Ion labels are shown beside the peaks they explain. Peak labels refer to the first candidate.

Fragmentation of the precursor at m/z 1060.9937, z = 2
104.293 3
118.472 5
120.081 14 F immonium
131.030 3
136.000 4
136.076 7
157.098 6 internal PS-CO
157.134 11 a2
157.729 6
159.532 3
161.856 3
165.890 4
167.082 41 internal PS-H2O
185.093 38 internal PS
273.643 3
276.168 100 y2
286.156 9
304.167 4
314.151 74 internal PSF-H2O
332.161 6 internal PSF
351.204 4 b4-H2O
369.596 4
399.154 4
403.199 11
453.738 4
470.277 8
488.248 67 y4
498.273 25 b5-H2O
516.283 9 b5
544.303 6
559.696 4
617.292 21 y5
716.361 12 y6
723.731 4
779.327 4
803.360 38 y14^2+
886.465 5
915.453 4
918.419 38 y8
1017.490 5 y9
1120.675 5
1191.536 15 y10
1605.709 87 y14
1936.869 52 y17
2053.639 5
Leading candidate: ALPSFPTSEC(pam)VSDVEPDTR
Assignment confidence: 0.90
Formula: C90H141N23O34S; Calculated monoisotopic mass: 2119.9732 Da; Precursor error: -0.2 ppm; Share of listed intensity explained: 84%; Bonds covered: 9 of 18; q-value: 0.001; Observed mass: 2119.973 Da; Residues whose order the peaks leave open: A1-L2, P3-F5, P6-E9, S12-D13, P16-D17, T18-R19

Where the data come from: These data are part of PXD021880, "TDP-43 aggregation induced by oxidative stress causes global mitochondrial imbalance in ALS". The origin of the sample is Mus musculus. Protease for the digest: trypsin. MS instrument: Q Exactive HF. Multiply charged fragments may be listed at their singly charged m/z, since the data were charge-deconvoluted.